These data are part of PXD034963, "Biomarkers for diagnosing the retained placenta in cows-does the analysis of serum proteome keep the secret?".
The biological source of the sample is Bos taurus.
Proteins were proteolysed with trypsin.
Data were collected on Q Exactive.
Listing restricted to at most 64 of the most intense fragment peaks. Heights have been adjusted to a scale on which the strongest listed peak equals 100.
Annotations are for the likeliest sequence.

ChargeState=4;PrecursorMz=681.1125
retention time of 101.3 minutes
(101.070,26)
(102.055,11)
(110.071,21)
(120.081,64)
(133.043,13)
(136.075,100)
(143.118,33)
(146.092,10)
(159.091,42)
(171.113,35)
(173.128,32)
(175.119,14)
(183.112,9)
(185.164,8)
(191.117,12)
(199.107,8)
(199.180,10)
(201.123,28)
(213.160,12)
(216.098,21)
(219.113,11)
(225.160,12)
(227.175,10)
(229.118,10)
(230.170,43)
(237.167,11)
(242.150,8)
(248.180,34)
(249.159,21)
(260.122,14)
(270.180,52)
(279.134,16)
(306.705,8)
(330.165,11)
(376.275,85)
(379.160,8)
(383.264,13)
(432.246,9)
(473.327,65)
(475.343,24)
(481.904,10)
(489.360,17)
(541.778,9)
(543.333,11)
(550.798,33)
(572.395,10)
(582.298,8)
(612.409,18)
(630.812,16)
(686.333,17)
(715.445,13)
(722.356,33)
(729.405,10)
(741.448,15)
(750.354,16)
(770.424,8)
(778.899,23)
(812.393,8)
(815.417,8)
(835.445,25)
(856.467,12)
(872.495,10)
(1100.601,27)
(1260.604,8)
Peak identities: y1 +K[+229.1629] (376.275); y2 +V (475.343); y3 +H (612.409); y3^2 (306.705); y4 +E (741.448); y5 +D (856.467); y7 +PF (1100.601); y7^2 (550.798); y8^2 +C[+57.0215] (630.812); y11^2 +LQQ (815.417); b2 +GL (171.113); b3 +V (270.180); b4 +L (383.264); y9-NH3^2 (686.333); y10-NH3^2 (750.354); a2 (143.118); LV-CO internal (185.164); AF-CO internal (191.117); LI-CO internal (199.180); LV internal (213.160); SQ internal (216.098); AF internal (219.113); LI internal (227.175); LQ internal (242.150); SQY internal (379.160); imm Q (101.070); imm E (102.055); imm H (110.071); imm F (120.081); imm C(cam) (133.043); imm Y (136.075); cleaved tag (230.170)
Best match: GLVLIAFSQYLQQC[+57.0215]PFDEHVK[+229.1629]
Est. probability: 99%
Modified residues: carbamidomethylation on C14 and a TMT 6/10/11-plex tag on K21
Error: +0.4 ppm
Explained intensity: 59%
Bond coverage: 11 of 20
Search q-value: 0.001
Protein match: Albumin (ALB, P02769)
Residues: 45-65
Order not fixed by the main ion series: G1-L2, I5-Y10, L11-Q13, P15-F16